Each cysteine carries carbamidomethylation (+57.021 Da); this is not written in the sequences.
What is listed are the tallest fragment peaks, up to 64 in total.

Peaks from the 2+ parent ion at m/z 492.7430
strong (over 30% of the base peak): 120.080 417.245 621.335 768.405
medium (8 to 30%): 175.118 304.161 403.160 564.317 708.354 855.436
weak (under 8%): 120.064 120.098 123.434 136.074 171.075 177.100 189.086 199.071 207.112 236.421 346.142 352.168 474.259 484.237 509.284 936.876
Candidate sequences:
- ESFGFIER, 0.99
Molecular formula: C45H65N11O14
Mass error: +0.2 ppm
Matched intensity: 84%
Backbone bonds with an ion: 7 of 7
Neutral mass: 983.471 Da
Residues whose order the peaks leave open: none
Interpreted peaks: 621.335 y5, 417.245 y3, 768.405 y6, 120.080 imm F, 564.317 y4, 304.161 y2, 403.160 b4-H2O, 175.118 y1, 855.436 y7, 199.071 b2-H2O, 484.237 precursor-NH3++, 189.086 a2, 346.142 b3-H2O, 352.168 int FGF

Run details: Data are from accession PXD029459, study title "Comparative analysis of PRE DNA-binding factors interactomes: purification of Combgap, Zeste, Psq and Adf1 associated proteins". Sample species: Drosophila melanogaster. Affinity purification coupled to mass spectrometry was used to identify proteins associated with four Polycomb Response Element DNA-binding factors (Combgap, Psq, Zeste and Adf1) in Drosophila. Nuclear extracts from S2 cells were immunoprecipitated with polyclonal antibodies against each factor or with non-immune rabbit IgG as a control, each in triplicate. Conditions of this sample: strain: S2 cells; material: nuclear extract; extract: immunoprecipitation eluate. Proteolysis: trypsin. The data come from Orbitrap Fusion Lumos.